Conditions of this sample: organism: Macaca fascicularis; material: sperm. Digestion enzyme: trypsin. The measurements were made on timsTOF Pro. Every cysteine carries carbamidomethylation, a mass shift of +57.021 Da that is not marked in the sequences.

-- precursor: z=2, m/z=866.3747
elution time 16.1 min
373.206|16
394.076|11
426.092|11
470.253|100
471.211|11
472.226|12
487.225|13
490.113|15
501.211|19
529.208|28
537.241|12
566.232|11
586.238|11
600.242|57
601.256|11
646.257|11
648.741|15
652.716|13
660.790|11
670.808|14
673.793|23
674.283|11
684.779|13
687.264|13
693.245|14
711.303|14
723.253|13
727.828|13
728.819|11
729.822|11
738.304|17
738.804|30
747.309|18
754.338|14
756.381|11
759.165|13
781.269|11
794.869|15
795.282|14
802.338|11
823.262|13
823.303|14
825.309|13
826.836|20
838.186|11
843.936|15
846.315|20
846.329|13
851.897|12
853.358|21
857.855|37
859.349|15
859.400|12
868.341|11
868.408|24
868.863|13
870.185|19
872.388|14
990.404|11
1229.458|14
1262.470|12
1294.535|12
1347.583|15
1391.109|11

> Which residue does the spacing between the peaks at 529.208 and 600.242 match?
The residue matching the gap of 71.034 is alanine (A), residue mass 71.037.

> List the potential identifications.
1) YNNHAFEEQEPPEK 99%

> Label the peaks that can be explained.
470.25 [y4]; 600.24 [b5]; 857.86 [precursor-NH3++]; 529.21 [b4]; 747.31 [b6]; 373.21 [y3]; 859.35 [b7-NH3]; 670.81 [y11++]; 727.83 [y12++]; 728.82 [b12++]